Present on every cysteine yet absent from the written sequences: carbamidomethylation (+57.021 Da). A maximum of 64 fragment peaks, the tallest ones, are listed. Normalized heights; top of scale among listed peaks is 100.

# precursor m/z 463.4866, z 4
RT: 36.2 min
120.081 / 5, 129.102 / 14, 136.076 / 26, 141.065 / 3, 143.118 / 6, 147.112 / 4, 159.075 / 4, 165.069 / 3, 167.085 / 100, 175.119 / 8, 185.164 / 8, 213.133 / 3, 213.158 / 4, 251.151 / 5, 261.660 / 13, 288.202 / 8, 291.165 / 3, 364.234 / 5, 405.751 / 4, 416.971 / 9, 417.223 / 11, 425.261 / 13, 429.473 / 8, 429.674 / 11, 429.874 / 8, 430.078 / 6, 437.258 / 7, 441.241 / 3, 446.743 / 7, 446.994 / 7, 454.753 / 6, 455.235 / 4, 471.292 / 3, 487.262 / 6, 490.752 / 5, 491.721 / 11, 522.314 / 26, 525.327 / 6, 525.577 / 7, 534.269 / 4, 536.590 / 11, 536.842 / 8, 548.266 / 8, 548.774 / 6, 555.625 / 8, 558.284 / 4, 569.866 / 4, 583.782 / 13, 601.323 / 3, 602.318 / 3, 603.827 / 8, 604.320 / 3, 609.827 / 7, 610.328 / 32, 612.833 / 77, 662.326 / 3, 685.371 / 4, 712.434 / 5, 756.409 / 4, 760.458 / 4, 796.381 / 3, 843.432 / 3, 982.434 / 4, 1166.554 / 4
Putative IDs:
- GEHERPEFIAYPHLR (0.99)
Mods: none; Calculated monoisotopic mass: 1849.9224 Da; Mass error: -2.7 ppm; Cleavages seen: 8 of 14; From protein: Cytochrome c oxidase subunit 6A1, mitochondrial (COX6A1, P12074); Taxon: Homo sapiens; Measured neutral mass: 1849.917 Da; Specificity: one end was not made by the enzyme; Residues whose order the peaks leave open: G1-E2, H3-F8
Ions assigned:
120.081	immonium F
136.076	immonium Y
159.075	a2
175.119	y1
213.133	y3²⁺
261.660	y4²⁺
288.202	y2
416.971	y13⁴⁺
417.223	y13⁴⁺ M+1
425.261	y3
491.721	b8²⁺
522.314	y4
548.266	b9²⁺
555.625	y13³⁺
583.782	b10²⁺
612.833	y10-H2O²⁺
685.371	y5
756.409	y6
982.434	b8
1166.554	b10

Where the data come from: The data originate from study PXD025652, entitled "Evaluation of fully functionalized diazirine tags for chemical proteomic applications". Organism(s): Homo sapiens. Proteins were proteolysed with trypsin. Instrument used: Orbitrap Fusion Lumos. Fragmentation used: HCD.